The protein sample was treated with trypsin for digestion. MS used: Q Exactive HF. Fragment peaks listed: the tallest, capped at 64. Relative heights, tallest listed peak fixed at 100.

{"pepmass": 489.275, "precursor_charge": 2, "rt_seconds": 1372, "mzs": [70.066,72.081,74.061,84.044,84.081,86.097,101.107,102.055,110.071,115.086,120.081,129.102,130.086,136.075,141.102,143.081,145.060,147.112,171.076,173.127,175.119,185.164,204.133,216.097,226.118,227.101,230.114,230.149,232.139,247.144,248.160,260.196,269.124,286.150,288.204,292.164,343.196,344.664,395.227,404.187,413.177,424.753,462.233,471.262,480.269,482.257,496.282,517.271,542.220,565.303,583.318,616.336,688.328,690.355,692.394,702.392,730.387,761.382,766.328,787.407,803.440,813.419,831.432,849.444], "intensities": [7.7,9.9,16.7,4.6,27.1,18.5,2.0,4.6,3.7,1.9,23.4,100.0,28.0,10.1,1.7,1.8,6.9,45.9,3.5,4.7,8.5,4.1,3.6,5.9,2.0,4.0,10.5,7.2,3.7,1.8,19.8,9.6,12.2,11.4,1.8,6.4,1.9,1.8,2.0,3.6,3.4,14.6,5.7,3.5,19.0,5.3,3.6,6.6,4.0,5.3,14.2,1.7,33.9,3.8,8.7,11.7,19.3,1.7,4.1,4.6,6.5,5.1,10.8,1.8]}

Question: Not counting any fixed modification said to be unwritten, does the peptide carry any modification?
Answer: No, nothing to report.

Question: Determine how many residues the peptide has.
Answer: Its length is 8 residues.

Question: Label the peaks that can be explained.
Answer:
mz,ion
70.066,Imm-P
74.061,Imm-T
84.044,Imm-E-H2O
84.081,Imm-K-NH3
86.097,Imm-L/I
101.107,Imm-K
102.055,a1
120.081,Imm-F
129.102,y1-H2O
130.086,y1-NH3
147.112,y1
230.149,y2-H2O
248.160,y2
269.124,b2-NH3
286.150,b2
292.164,b5++
395.227,y3
424.753,y7++
480.269,precursor-H2O++
482.257,y4
496.282,b4
565.303,b5-H2O
583.318,b5
692.394,y6
702.392,a6
730.387,b6
803.440,a7
813.419,b7-H2O
831.432,b7

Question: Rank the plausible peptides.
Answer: ERPISFTK
Chance of being right: 0.99

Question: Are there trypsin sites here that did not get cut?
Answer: None present.

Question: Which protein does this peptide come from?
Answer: LIM zinc-binding domain-containing protein (A0A7M7QIR6), residues 998 to 1005 (other genes whose proteins hold it: 28).